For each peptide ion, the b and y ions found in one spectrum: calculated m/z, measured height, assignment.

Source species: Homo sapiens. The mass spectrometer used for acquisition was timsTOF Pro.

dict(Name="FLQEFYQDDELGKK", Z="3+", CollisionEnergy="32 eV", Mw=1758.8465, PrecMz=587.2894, mz=[1371.643, 1095.532, 932.468, 804.410, 750.354, 689.383, 665.329, 574.356, 548.269, 518.261, 445.313, 332.229], rel=[24, 38, 100, 37, 41, 48, 57, 52, 70, 64, 100, 53], assignment=["y11", "y9", "y8", "y7", "y12^2", "y6", "b5", "y5", "y9^2", "b4", "y4", "y3"])

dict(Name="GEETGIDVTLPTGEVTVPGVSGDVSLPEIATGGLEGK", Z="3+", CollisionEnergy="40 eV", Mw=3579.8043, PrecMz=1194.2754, mz=[1698.843, 1497.780, 1283.666, 1271.684, 1112.547, 1091.584, 1071.568, 1015.494, 941.991, 902.410, 801.362, 560.304], rel=[49, 58, 48, 85, 100, 65, 31, 77, 86, 50, 40, 57], assignment=["b17", "y31^2", "y27^2", "y13", "b11", "y23^2", "y11", "b10", "y20^2", "b9", "b8", "y6"])

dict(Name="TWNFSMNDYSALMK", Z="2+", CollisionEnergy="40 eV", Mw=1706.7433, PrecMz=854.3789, mz=[1420.624, 1159.512, 1072.480, 996.388, 941.440, 712.370, 402.177, 288.134], rel=[22, 42, 39, 29, 47, 58, 100, 47], assignment=["y12", "y10", "y9", "b8", "y8", "y6", "b3", "b2"])

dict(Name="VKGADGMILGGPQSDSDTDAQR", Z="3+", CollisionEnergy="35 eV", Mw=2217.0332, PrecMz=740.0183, mz=[1333.562, 1276.540, 1224.641, 1219.519, 1122.466, 999.529, 994.407, 942.508, 907.375, 885.486, 792.348, 780.368, 772.402, 723.826, 705.316, 667.284, 659.318, 638.774, 612.824, 610.263, 590.289, 548.795, 497.707, 471.256, 330.163, 303.178], rel=[25, 23, 80, 38, 25, 53, 44, 44, 44, 53, 39, 100, 56, 91, 60, 61, 8, 92, 55, 88, 86, 47, 72, 68, 86, 86], assignment=["y13", "y12", "b13", "y11", "y10", "b11", "y9", "b10", "y8", "b9", "y7", "y15^2", "b8", "y14^2", "y6", "y13^2", "b7", "y12^2", "b13^2", "y11^2", "y5", "b12^2", "y9^2", "b5", "b7^2", "y2"])

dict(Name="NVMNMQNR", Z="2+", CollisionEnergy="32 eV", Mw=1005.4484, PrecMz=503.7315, mz=[892.413, 793.344, 662.304, 548.261, 417.220], rel=[37, 100, 21, 34, 10], assignment=["y7", "y6", "y5", "y4", "y3"])

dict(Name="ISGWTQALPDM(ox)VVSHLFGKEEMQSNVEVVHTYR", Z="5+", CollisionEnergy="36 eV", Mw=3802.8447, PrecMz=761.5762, mz=[1474.208, 1425.681, 1116.580, 1083.536, 1002.537, 903.468, 857.452, 774.426, 675.357, 673.330, 666.339, 602.309, 576.289, 501.772, 439.230], rel=[15, 19, 64, 42, 29, 49, 27, 37, 6, 32, 100, 49, 54, 62, 33], assignment=["y25^2", "y24^2", "y9", "y18^2", "y8", "y7", "b8", "y6", "y5", "b6", "y11^2", "y10^2", "y4", "y8^2", "y3"])

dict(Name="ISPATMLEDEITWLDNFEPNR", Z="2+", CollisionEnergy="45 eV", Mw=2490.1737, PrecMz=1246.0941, mz=[1487.709, 1404.691, 1291.607, 1200.582, 1190.559, 1087.498, 1004.480, 891.396, 843.428, 776.369, 714.385, 662.326, 601.301, 515.257, 470.261, 386.215], rel=[71, 46, 31, 33, 59, 58, 57, 100, 89, 81, 47, 61, 80, 54, 58, 87], assignment=["b13", "y11", "y10", "b11", "y9", "b10", "y8", "y7", "b8", "y6", "b7", "y5", "b6", "y4", "b5", "y3"])

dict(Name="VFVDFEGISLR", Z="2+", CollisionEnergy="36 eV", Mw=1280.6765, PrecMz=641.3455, mz=[1182.615, 1035.547, 936.479, 821.452, 794.372, 674.383, 545.341, 461.239, 375.235], rel=[55, 52, 100, 64, 31, 67, 50, 45, 53], assignment=["y10", "y9", "y8", "y7", "b7", "y6", "y5", "b4", "y3"])

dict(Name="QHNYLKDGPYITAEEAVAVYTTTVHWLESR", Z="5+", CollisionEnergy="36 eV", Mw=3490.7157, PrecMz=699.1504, mz=[1229.627, 956.458, 926.484, 915.936, 899.437, 880.418, 866.954, 827.416, 815.897, 781.902, 696.849, 690.357, 665.333, 615.317, 564.793, 543.231, 514.270, 504.278, 450.222, 414.212, 391.194], rel=[35, 27, 57, 50, 66, 57, 61, 49, 62, 30, 37, 49, 89, 75, 55, 69, 33, 27, 22, 100, 73], assignment=["y10", "b8", "y7", "b16^2", "b7", "b15^2", "y15^2", "y6", "b14^2", "y13^2", "y11^2", "y5", "b11^2", "y10^2", "y9^2", "b4", "y8^2", "y4", "b7^2", "y6^2", "y3"])

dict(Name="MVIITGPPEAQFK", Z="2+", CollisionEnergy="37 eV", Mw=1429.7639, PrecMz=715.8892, mz=[1200.662, 1087.578, 974.494, 873.446, 816.425, 719.372, 712.406, 622.320, 558.332, 493.277, 457.284, 344.200, 294.181, 231.116], rel=[38, 57, 99, 100, 63, 90, 77, 53, 59, 18, 43, 62, 54, 26], assignment=["y11", "y10", "y9", "y8", "y7", "y6", "b7", "y5", "b5", "y4", "b4", "b3", "y2", "b2"])

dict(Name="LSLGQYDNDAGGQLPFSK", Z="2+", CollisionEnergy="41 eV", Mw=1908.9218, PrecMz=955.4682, mz=[1596.729, 1432.670, 1248.585, 1133.559, 904.489, 833.452, 777.378, 776.430, 591.350, 499.287, 478.266], rel=[85, 55, 66, 48, 68, 42, 52, 66, 46, 89, 100], assignment=["y15", "b14", "y12", "y11", "y9", "y8", "b7", "y7", "y5", "b5", "y4"])

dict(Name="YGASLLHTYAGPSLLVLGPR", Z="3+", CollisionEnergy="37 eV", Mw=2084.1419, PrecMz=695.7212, mz=[1318.643, 1134.558, 1079.657, 1077.536, 1008.620, 1006.499, 961.547, 951.599, 933.036, 897.517, 854.546, 843.436, 797.459, 767.514, 740.917, 654.430, 541.346, 476.303, 442.277, 329.193, 292.129, 221.092], rel=[36, 40, 54, 33, 42, 53, 65, 38, 52, 64, 32, 54, 46, 82, 38, 56, 52, 78, 44, 100, 31, 50], assignment=["b13", "b11", "y11", "b10", "y10", "b9", "y19^2", "y9", "y18^2", "y17^2", "y8", "b8", "y15^2", "y7", "y14^2", "y6", "y5", "y9^2", "y4", "y3", "b3", "b2"])

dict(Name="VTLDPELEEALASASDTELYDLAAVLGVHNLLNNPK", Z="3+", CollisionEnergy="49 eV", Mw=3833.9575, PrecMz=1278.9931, mz=[1703.872, 1534.283, 1313.180, 1281.657, 1277.661, 1234.145, 1218.695, 1210.620, 1198.626, 1155.110, 1105.611, 1097.597, 1097.536, 1026.499, 949.521, 926.010, 897.456, 812.462, 768.414, 659.385, 655.330, 429.234], rel=[36, 54, 71, 43, 87, 56, 35, 34, 11, 75, 57, 42, 80, 71, 50, 68, 96, 39, 42, 69, 83, 100], assignment=["y32^2", "y29^2", "y25^2", "b12", "y24^2", "y23^2", "y11", "b11", "y22^2", "y21^2", "y10", "y20^2", "b10", "b9", "y8", "y17^2", "b8", "y7", "b7", "y12^2", "b6", "b4"])

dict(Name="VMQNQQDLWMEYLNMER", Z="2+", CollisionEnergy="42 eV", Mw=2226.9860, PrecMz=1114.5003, mz=[1271.555, 1143.525, 1085.475, 957.446, 954.435, 844.362, 825.392, 601.276, 473.218], rel=[97, 78, 58, 100, 33, 92, 66, 77, 14], assignment=["y9", "b9", "y8", "b8", "y7", "b7", "y6", "b5", "b4"])